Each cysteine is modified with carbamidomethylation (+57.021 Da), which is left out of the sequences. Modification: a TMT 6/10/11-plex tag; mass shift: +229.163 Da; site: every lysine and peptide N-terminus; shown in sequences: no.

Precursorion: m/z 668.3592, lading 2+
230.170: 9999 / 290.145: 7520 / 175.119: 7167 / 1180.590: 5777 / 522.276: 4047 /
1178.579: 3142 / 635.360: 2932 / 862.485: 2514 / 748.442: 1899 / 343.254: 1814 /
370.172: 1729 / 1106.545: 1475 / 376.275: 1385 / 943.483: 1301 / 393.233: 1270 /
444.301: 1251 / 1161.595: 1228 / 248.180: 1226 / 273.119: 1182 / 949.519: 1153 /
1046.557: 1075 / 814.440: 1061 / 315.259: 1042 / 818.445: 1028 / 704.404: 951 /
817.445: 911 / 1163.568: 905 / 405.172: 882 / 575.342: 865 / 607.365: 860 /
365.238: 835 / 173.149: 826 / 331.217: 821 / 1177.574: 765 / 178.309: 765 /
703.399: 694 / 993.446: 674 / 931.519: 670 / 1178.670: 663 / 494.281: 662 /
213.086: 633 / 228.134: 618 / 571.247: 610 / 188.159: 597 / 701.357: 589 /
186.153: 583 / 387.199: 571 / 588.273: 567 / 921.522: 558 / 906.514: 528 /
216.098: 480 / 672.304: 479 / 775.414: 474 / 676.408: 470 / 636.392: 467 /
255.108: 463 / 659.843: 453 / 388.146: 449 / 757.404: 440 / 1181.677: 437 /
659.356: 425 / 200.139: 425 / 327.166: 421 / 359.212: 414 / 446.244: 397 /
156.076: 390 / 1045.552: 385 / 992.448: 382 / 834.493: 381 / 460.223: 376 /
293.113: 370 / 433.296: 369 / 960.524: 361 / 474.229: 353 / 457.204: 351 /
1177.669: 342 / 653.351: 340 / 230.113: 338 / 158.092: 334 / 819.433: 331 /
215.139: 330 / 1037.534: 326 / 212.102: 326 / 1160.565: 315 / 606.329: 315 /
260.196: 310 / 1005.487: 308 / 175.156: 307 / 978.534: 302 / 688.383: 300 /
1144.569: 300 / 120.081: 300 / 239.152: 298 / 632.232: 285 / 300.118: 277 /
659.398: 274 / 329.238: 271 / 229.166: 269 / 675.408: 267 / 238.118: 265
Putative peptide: YEILNSPDR (99%)
Molecular formula: C56[13C]4H95N14[15N]O19
Calculated mass: 1334.7033 Da
Error: +0.4 ppm
Source protein: 14-3-3 protein epsilon (Ywhae, P62259)
Position in protein: 182-190
Protein's organism: Mus musculus
Neutral mass: 1334.704 Da
Peptide ends: one end was not made by the enzyme
Order taken from the database: none
Matched peaks:
whole tag 230.170
y2 290.145
y1 175.119
b2 522.276
b3 635.360
b5 862.485
b4 748.442
y3-NH3 370.172
y8 943.483
b1 393.233
b8 1161.595
y2-NH3 273.119
b6 949.519
y7 814.440
a3 607.365
a1 365.238
a2 494.281
int(PD) 213.086
int(LN) 228.134
y5-NH3 571.247
y6 701.357
y3 387.199
y5 588.273
a6 921.522
p-NH3^2 659.843
p-H2O^2 659.356
int(LN-CO) 200.139
a5 834.493
y4 474.229
y4-NH3 457.204
y1-NH3 158.092
b8-NH3 1144.569
int(SPD) 300.118

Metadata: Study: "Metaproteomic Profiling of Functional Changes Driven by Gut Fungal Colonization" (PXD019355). In terms of species, the sample is from Mus musculus. The sample: material: jejunal tissue. Digestion was done with trypsin. Fragmentation by HCD; spectra measured on Orbitrap Fusion Lumos.